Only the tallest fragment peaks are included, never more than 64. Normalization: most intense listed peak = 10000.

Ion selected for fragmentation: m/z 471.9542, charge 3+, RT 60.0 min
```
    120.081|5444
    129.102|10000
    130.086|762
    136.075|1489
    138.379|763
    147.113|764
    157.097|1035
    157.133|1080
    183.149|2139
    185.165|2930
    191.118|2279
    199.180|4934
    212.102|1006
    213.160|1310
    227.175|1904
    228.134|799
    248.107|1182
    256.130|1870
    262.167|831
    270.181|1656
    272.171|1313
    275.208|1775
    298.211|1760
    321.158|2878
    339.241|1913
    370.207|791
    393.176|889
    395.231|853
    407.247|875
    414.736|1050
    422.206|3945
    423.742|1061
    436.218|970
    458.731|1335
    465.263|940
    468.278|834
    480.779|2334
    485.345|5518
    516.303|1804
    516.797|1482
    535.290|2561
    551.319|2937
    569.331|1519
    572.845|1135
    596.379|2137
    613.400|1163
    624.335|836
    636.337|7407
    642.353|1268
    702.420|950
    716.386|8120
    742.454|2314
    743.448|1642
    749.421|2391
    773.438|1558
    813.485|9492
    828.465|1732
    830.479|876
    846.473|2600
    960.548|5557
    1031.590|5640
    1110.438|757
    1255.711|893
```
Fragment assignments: [(147.113, "y1 +K"), (275.208, "y2 +K"), (485.345, "y4 +PI"), (613.400, "y5 +Q"), (742.454, "y6 +E"), (813.485, "y7 +A"), (407.247, "y7²⁺"), (960.548, "y8 +F"), (480.779, "y8²⁺"), (1031.590, "y9 +A"), (516.303, "y9²⁺"), (572.845, "y10²⁺ +L"), (157.097, "b2 +GV"), (270.181, "b3 +L"), (130.086, "y1-NH3"), (596.379, "y5-NH3"), (129.102, "a2"), (185.165, "int(VL-CO)"), (199.180, "int(LL-CO)"), (213.160, "int(VL)"), (227.175, "int(LL)"), (298.211, "int(LLA)"), (339.241, "int(PIK)"), (120.081, "imm. F")]
Leading candidate: GVLLAFAEQPIKK - 99%
Modified residues: none
Theoretical neutral mass: 1412.8391 Da
Intensity explained: 52%
Backbone bonds with an ion: 10 of 12
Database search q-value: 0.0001
From protein: FGGY carbohydrate kinase domain-containing protein (Fggy, F1LSP9)
Position in protein: 62-74
Taxon: Rattus norvegicus
Neutral mass: 1412.841 Da
Order not fixed by the main ion series: G1-V2, P10-I11

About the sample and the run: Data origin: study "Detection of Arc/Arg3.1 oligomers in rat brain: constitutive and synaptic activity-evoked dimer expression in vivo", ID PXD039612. Organism(s): Rattus norvegicus. The study asks whether Arc/Arg3.1 forms oligomers in mammalian brain, using in situ crosslinking, Arc immunoprecipitation and SDS-PAGE. Gel bands matching Arc monomer, dimer or oligomer sizes were excised and analysed by LC-MS/MS to confirm Arc in them. Dentate gyrus tissue after LTP induction in rats was compared with contralateral control tissue by immunoblotting. Proteolysis: trypsin. Note that the data were acquired on Orbitrap Exploris 480 with HCD fragmentation.